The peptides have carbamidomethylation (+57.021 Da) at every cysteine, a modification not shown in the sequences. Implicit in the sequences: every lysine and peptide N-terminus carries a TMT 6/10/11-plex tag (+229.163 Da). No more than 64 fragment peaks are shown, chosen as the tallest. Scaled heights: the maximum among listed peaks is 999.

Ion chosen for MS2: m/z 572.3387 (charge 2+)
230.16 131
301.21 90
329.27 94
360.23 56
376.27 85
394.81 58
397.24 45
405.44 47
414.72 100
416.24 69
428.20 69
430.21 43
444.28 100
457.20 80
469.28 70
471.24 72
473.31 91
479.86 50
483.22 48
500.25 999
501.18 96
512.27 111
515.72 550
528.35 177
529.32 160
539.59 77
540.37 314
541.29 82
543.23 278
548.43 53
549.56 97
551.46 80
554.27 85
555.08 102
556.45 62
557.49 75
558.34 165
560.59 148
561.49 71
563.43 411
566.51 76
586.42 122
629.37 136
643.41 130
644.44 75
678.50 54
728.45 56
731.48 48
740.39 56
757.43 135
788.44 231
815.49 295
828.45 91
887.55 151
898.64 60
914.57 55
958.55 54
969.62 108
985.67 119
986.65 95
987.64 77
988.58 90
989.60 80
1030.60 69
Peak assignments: 558.34 = y6, 728.45 = y8, 815.49 = y9, 329.27 = b1, 416.24 = b2, 473.31 = b3, 586.42 = b4, 643.41 = b5, 740.39 = b6, 898.64 = b8, 969.62 = b9, 483.22 = y5-18, 540.37 = y6-18, 301.21 = a1, 563.43 = precursor-18^2
Putative IDs: {"VSGIGPSAAR": 0.99}
Chemical formula: C46[13C]4H87N14[15N]O15; Calculated mass: 1142.6611 Da; Bonds covered: 8 of 9; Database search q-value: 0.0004; Protein match: DNA polymerase beta (POLB, P06746); Protein positions: 103-112; Observed mass: 1142.663 Da; Stretches of unproven order: S7-A8

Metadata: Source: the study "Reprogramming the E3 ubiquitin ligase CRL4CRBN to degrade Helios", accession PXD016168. The sample material stems from Homo sapiens. The sample: run type: fraction series; strain: Jurkat; material: cells; health: T-cell acute lymphoblastic leukemia cell line; time: 4 hours; tmt channels: vehicle (DMSO) x3, ALV1 1 µM, ALV2 1 µM; fraction: 11. Proteolytic enzyme: trypsin. Fragmentation: CID; instrument: Orbitrap Fusion Lumos. The fragment scans are low resolution (about ±0.5 m/z).